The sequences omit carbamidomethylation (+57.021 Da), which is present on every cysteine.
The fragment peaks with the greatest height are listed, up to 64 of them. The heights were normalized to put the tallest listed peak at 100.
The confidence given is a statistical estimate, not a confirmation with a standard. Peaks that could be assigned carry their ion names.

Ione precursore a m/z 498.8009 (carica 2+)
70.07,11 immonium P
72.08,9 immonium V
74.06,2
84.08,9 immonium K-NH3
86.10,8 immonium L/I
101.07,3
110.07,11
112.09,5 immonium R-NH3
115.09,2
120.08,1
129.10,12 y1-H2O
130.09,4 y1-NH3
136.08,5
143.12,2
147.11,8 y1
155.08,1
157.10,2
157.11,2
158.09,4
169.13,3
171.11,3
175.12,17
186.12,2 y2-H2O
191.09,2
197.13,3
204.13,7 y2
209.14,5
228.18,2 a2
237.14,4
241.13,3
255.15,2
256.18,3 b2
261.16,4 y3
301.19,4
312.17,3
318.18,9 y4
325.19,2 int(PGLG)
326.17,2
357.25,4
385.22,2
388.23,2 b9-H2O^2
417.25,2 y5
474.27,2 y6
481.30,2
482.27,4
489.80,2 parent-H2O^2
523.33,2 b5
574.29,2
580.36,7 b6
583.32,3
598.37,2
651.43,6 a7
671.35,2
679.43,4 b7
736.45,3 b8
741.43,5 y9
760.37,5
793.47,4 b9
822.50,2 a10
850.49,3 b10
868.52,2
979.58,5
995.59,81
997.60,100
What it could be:
#1 RVPGLGVGGGK, probability 0.99
PTMs: none
Elemental formula: C43H77N15O12
Error: -0.4 ppm
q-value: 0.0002
Protein's organism: Streptomyces rimosus

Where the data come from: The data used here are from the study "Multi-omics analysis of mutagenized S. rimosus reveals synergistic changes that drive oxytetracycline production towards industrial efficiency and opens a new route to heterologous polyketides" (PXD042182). Sample: Streptomyces rimosus subsp. rimosus. The sample: material: cells. The proteins were cleaved with trypsin. Instrument for these spectra: Q Exactive HF. Fragment m/z values are singly charged equivalents where a charge could be assigned, and as recorded otherwise.